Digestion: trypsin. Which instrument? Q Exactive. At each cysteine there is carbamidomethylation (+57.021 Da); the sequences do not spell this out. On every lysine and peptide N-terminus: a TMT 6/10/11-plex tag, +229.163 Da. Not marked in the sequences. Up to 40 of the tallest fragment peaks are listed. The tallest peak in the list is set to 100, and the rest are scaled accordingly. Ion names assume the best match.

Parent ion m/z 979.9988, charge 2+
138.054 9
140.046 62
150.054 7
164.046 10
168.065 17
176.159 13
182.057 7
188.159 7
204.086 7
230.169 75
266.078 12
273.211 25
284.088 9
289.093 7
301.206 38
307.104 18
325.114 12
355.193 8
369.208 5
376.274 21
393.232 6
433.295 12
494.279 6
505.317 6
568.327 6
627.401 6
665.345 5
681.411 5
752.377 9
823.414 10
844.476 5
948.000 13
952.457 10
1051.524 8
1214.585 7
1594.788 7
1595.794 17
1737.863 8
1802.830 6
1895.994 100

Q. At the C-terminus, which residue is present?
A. Lysine, K.

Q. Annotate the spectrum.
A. 376.274 [y1 +K], 505.317 [y2 +E], 665.345 [y3 +C], 752.377 [y4 +S], 823.414 [y5 +A], 952.457 [y6 +E], 1051.524 [y7 +V], 1214.585 [y8 +Y], 301.206 [b1 +A], 1594.788 [y12-CH4SO], 568.327 [b4-CH4SO], 681.411 [b5-CH4SO], 844.476 [b6-CH4SO], 273.211 [a1], 948.000 [precursor-CH4SO 2+], 230.169 [intact tag]

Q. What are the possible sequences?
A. APSM[+15.9949]IYVEASCEK
Probability correct: 99%

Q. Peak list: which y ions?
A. y1, y2, y3, y4, y5, y6, y7 and y8.

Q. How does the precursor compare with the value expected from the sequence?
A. The error is -3.3 ppm relative to the theoretical m/z of 980.0020.

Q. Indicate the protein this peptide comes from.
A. Uncharacterized protein (NEMVEDRAFT_v1g243682, A7S917), residues 209 to 221.